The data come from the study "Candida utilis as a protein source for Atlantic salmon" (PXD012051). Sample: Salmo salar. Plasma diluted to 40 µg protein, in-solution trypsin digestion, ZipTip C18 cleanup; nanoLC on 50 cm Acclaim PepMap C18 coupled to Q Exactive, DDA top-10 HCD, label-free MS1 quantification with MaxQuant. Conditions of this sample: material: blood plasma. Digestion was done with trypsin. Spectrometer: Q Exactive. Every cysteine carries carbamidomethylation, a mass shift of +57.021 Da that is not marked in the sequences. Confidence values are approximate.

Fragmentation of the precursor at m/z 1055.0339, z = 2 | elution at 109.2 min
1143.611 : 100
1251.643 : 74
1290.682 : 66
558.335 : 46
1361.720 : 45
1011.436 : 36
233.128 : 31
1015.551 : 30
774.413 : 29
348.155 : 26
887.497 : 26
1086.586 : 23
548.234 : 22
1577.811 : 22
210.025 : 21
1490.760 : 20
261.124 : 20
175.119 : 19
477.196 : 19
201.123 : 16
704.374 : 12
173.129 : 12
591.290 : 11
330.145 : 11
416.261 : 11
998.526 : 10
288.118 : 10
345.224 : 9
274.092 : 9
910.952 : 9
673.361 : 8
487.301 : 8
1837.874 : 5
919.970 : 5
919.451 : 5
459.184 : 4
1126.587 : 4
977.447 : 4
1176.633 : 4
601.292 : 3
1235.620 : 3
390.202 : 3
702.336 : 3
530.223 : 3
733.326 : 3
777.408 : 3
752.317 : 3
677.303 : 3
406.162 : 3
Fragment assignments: 173.129 a2; 175.119 y1; 201.123 b2; 233.128 internal PY-28; 261.124 internal PY; 288.118 internal SEA; 330.145 internal PYS-18; 345.224 y3; 348.155 internal PYS; 416.261 y4; 477.196 internal PYSE; 487.301 y5; 548.234 internal PYSEA; 558.335 y6; 601.292 b6-18; 673.361 y7; 774.413 y8; 887.497 y9; 910.952 y18-17^2+; 919.451 y18^2+; 998.526 y10-17; 1015.551 y10; 1086.586 y11; 1126.587 y12-17; 1143.611 y12; 1290.682 y13; 1361.720 y14; 1490.760 y15
Proposed sequence: SLAPYSEAFGAQLTDAAAAVR
Certainty: 0.99
Other possibilities: -
PTMs: none | Formula: C93H145N25O31 | Monoisotopic mass: 2108.0538 Da | Matched intensity: 73% | Backbone bonds with an ion: 16 of 20 | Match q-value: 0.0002 | Source protein: Apolipoprotein A-I (APOA1, B5XBH3) | Position in protein: 83-103 | Organism: Salmo salar | Peptide ends: one end was not made by the enzyme | Residues the ladder does not order: S1-L2, P4-S6, A19-V20